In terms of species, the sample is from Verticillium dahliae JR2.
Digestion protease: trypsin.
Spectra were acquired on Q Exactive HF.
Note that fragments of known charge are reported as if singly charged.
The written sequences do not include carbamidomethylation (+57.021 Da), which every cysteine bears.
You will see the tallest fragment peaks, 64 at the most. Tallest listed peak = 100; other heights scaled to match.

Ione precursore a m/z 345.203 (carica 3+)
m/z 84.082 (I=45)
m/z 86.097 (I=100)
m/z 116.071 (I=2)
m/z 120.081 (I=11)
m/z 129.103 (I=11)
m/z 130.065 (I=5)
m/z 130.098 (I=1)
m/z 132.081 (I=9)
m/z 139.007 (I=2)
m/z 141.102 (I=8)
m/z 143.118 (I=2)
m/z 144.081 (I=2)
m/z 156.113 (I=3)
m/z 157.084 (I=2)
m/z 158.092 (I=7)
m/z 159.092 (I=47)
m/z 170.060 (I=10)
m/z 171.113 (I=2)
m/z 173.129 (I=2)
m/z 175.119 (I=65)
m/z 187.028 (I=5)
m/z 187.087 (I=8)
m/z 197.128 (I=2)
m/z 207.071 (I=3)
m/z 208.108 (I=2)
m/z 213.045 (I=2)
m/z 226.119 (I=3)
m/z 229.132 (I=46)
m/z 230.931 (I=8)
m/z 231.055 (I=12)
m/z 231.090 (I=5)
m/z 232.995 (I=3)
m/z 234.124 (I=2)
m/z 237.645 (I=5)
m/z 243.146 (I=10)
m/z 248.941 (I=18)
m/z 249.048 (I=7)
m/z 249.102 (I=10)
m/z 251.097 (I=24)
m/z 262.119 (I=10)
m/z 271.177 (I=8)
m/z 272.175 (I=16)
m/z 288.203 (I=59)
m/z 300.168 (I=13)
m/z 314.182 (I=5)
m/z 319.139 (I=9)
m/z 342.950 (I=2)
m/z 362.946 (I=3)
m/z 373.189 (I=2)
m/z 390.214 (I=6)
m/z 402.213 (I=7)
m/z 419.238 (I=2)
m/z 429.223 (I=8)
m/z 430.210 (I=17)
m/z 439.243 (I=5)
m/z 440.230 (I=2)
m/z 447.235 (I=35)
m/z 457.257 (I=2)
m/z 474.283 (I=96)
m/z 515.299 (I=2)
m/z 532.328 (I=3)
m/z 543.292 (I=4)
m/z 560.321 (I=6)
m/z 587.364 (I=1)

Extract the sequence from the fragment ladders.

In neutral form, the 3+ precursor at m/z 345.203 has a mass of 1032.587 Da.

y ladder, starting at 19.018 for water plus a proton, read from the C-terminus:
y1 175.119: +156.101 = R
y2 288.203: +113.084 = L/I
y3 474.283: +186.080 = W
y4 587.364: +113.081 = L/I
From the last y ion to the intact peptide (MH+): 446.23 = a stretch of undetermined residues

b ions read from the N-terminal end; the starting point is a proton (1.007):
b2 243.146: +242.139 = a gap consistent with E + L/I, or K + N
b3 390.214: +147.068 = F
b4 447.235: +57.021 = G
b5 560.321: +113.086 = L/I
From: last b ion; to: whole peptide (MH+ - H2O); difference: 455.26 = a stretch of undetermined residues

Result: [gap 242.139]FGLWLR, incomplete where a mass is shown. Each L may be isoleucine.

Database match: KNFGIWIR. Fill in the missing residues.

Gap 242.139 -> KN (242.138)
Its calculated mass is 1032.587 Da, and the precursor gives 1032.587.

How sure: near certain
Matched peaks: y1 (175.119), y2 (288.203), y3 (474.283), y3^2+ (237.645), y4 (587.364), b2 (243.146), b3 (390.214), b4 (447.235), b5 (560.321), y1-NH3 (158.092), y2-NH3 (271.177), y3-NH3 (457.257), y3-NH3^2+ (229.132), y5-NH3^2+ (314.182), b2-NH3 (226.119), b3-NH3 (373.189), b4-H2O (429.223), b4-NH3 (430.210), b5-NH3 (543.292), a4 (419.238), a5 (532.328), internal GI-CO (143.118), internal GI (171.113), internal NF-CO (234.124), internal NF (262.119), internal NFG (319.139), K-NH3 immonium (84.082), L/I immonium (86.097), F immonium (120.081), W immonium (159.092)